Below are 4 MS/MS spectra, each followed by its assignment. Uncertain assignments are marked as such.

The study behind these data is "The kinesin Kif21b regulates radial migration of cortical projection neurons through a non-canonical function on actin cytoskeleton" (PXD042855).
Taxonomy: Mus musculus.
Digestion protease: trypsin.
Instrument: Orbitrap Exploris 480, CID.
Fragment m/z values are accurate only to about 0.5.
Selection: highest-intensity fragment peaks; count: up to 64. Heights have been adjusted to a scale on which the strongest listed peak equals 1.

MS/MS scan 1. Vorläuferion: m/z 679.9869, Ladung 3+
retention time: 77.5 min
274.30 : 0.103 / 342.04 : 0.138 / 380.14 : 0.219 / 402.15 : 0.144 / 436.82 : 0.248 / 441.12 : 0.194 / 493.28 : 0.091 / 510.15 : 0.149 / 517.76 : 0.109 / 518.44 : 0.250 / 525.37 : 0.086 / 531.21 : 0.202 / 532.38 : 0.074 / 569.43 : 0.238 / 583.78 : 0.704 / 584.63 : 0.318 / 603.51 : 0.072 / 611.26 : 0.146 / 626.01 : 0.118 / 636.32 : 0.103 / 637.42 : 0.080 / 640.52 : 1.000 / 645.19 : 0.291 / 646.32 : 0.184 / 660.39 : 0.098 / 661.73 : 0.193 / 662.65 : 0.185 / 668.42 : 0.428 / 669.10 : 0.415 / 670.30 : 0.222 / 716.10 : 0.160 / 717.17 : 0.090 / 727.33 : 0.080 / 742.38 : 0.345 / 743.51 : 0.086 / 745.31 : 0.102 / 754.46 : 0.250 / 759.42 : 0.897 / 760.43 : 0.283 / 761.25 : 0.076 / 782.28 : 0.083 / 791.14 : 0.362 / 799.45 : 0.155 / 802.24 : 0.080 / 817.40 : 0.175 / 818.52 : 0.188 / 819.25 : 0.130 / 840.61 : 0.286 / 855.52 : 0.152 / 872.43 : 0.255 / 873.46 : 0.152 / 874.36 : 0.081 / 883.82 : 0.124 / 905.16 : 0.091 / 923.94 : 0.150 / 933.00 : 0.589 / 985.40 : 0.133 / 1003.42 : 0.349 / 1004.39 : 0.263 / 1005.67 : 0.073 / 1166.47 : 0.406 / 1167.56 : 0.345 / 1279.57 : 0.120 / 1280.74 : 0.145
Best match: AAAEAANC(+57.02)IMEM(+15.99)LKDEVR
ID confidence: likely, 65%
Not ruled out: AAAEAANC(+57.02)IM(+15.99)EMLKDEVR [unlikely, 20%]
Protein: type I protein arginine methyltransferase (Prmt1, A0A171KXD3)
Peak annotations for the leading candidate:
274.30 : 0.103 = y2 / 342.04 : 0.138 = ? / 380.14 : 0.219 = ? / 402.15 : 0.144 = ? / 436.82 : 0.248 = b9²⁺ / 441.12 : 0.194 = ? / 493.28 : 0.091 = b10-H2O²⁺ / 510.15 : 0.149 = ? / 517.76 : 0.109 = ? / 518.44 : 0.250 = y4 or y8²⁺ / 525.37 : 0.086 = ? / 531.21 : 0.202 = ? / 532.38 : 0.074 = ? / 569.43 : 0.238 = ? / 583.78 : 0.704 = y9²⁺ / 584.63 : 0.318 = ? / 603.51 : 0.072 = ? / 611.26 : 0.146 = ? / 626.01 : 0.118 = ? / 636.32 : 0.103 = ? / 637.42 : 0.080 = ? / 640.52 : 1.000 = y10²⁺ or b12²⁺ / 645.19 : 0.291 = ? / 646.32 : 0.184 = ? / 660.39 : 0.098 = ? / 661.73 : 0.193 = ? / 662.65 : 0.185 = ? / 668.42 : 0.428 = ? / 669.10 : 0.415 = ? / 670.30 : 0.222 = ? / 716.10 : 0.160 = ? / 717.17 : 0.090 = ? / 727.33 : 0.080 = ? / 742.38 : 0.345 = b8-NH3 or y6-NH3 / 743.51 : 0.086 = ? / 745.31 : 0.102 = ? / 754.46 : 0.250 = ? / 759.42 : 0.897 = y6 / 760.43 : 0.283 = y6 iso1 / 761.25 : 0.076 = ? / 782.28 : 0.083 = ? / 791.14 : 0.362 = ? / 799.45 : 0.155 = ? / 802.24 : 0.080 = ? / 817.40 : 0.175 = ? / 818.52 : 0.188 = b15²⁺ / 819.25 : 0.130 = ? / 840.61 : 0.286 = ? / 855.52 : 0.152 = ? / 872.43 : 0.255 = b9 / 873.46 : 0.152 = b9 iso1 / 874.36 : 0.081 = ? / 883.82 : 0.124 = ? / 905.16 : 0.091 = ? / 923.94 : 0.150 = ? / 933.00 : 0.589 = ? / 985.40 : 0.133 = b10-H2O / 1003.42 : 0.349 = b10 / 1004.39 : 0.263 = b10 iso1 / 1005.67 : 0.073 = ? / 1166.47 : 0.406 = y9 / 1167.56 : 0.345 = y9 iso1 / 1279.57 : 0.120 = b12 or y10 / 1280.74 : 0.145 = ?

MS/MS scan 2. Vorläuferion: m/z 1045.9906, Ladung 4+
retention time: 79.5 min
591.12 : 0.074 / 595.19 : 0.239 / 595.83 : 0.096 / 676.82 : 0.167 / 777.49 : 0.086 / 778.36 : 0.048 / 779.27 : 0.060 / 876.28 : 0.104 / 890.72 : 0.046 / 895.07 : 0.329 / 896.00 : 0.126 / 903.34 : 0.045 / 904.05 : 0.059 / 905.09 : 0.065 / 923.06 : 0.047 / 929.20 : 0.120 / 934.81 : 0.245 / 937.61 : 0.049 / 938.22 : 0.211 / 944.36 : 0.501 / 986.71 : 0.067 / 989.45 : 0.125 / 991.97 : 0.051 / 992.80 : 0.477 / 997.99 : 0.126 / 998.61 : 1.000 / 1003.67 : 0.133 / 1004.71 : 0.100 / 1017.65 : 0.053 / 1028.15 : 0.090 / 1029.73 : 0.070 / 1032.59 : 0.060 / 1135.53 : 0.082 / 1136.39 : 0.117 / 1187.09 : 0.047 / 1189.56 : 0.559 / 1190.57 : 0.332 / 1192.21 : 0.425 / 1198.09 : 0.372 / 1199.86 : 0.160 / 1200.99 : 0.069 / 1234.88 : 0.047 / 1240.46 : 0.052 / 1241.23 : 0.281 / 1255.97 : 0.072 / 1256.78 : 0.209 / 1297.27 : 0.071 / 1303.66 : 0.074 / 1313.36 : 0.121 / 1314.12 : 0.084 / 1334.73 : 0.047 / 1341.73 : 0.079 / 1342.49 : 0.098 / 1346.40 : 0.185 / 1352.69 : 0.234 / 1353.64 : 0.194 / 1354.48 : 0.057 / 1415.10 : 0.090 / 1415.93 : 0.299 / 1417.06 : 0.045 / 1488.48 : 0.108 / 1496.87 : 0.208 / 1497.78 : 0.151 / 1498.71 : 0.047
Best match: VYTM(+15.99)GPPREELSSRSVSLTC(+57.02)MINGFYPSDISVEWEK
ID confidence: likely, 75%
Not ruled out: VYTMGPPREELSSRSVSLTC(+57.02)M(+15.99)INGFYPSDISVEWEK [unlikely, 15%]
Peak annotations for the leading candidate:
591.12 : 0.074 = y4 / 595.19 : 0.239 = ? / 595.83 : 0.096 = ? / 676.82 : 0.167 = y11²⁺ / 777.49 : 0.086 = y6 / 778.36 : 0.048 = y6 iso1 / 779.27 : 0.060 = ? / 876.28 : 0.104 = ? / 890.72 : 0.046 = ? / 895.07 : 0.329 = b24³⁺ / 896.00 : 0.126 = ? / 903.34 : 0.045 = ? / 904.05 : 0.059 = ? / 905.09 : 0.065 = ? / 923.06 : 0.047 = ? / 929.20 : 0.120 = ? / 934.81 : 0.245 = ? / 937.61 : 0.049 = ? / 938.22 : 0.211 = ? / 944.36 : 0.501 = ? / 986.71 : 0.067 = ? / 989.45 : 0.125 = ? / 991.97 : 0.051 = ? / 992.80 : 0.477 = ? / 997.99 : 0.126 = ? / 998.61 : 1.000 = b26³⁺ / 1003.67 : 0.133 = b18²⁺ / 1004.71 : 0.100 = ? / 1017.65 : 0.053 = ? / 1028.15 : 0.090 = ? / 1029.73 : 0.070 = ? / 1032.59 : 0.060 = ? / 1135.53 : 0.082 = ? / 1136.39 : 0.117 = ? / 1187.09 : 0.047 = ? / 1189.56 : 0.559 = y10 / 1190.57 : 0.332 = y10 iso1 / 1192.21 : 0.425 = ? / 1198.09 : 0.372 = ? / 1199.86 : 0.160 = b21²⁺ / 1200.99 : 0.069 = ? / 1234.88 : 0.047 = ? / 1240.46 : 0.052 = ? / 1241.23 : 0.281 = ? / 1255.97 : 0.072 = ? / 1256.78 : 0.209 = ? / 1297.27 : 0.071 = ? / 1303.66 : 0.074 = ? / 1313.36 : 0.121 = b23²⁺ / 1314.12 : 0.084 = ? / 1334.73 : 0.047 = y11-H2O / 1341.73 : 0.079 = b24²⁺ / 1342.49 : 0.098 = ? / 1346.40 : 0.185 = ? / 1352.69 : 0.234 = y11 / 1353.64 : 0.194 = y11 iso1 / 1354.48 : 0.057 = ? / 1415.10 : 0.090 = b25²⁺ / 1415.93 : 0.299 = ? / 1417.06 : 0.045 = ? / 1488.48 : 0.108 = ? / 1496.87 : 0.208 = b26²⁺ / 1497.78 : 0.151 = ? / 1498.71 : 0.047 = ?

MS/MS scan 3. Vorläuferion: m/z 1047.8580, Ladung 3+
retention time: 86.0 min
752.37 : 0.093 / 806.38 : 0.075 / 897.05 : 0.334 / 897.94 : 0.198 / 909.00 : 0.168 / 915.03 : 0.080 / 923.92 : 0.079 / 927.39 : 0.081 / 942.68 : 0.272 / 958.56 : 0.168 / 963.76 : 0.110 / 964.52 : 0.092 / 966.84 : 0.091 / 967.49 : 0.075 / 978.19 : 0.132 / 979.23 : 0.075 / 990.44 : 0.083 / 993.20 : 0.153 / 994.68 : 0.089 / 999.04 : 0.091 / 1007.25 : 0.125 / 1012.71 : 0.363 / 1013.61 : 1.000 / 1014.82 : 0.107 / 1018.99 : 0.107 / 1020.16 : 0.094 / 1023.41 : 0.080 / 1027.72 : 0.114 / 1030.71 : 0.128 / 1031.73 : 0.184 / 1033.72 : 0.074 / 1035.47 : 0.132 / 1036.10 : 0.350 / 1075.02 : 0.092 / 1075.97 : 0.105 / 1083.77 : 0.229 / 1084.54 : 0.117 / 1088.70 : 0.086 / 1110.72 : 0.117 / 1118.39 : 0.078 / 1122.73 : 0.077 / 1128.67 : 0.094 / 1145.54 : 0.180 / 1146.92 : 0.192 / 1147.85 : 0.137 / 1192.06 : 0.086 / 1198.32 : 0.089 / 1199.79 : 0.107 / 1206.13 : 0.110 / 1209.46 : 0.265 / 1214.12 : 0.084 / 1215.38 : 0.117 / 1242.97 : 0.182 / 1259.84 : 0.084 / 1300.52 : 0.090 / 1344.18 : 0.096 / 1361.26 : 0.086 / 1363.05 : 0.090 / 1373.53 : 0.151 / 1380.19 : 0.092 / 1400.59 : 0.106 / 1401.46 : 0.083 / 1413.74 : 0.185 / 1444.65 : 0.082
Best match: none found

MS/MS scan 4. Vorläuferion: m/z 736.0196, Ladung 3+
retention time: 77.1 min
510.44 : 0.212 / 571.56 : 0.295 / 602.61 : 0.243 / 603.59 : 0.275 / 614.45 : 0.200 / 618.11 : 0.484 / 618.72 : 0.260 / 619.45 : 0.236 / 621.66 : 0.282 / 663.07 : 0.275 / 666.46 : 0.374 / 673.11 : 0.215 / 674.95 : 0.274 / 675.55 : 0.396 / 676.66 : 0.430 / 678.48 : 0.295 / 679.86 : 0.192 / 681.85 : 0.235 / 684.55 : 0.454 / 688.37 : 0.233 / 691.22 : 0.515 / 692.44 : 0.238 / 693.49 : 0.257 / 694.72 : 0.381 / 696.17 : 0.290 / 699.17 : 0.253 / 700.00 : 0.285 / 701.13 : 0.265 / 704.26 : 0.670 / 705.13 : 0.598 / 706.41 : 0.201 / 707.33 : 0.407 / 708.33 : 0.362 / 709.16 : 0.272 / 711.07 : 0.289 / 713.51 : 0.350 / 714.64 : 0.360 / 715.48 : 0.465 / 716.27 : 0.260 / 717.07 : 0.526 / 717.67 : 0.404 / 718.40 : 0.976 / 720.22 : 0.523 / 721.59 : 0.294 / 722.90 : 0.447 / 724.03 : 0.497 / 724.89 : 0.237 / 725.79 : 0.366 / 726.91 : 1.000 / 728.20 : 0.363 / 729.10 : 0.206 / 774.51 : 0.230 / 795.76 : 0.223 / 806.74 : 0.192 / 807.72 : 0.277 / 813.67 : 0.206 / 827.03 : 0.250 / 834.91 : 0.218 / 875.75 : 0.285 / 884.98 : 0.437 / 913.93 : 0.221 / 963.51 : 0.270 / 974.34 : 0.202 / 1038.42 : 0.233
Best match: none found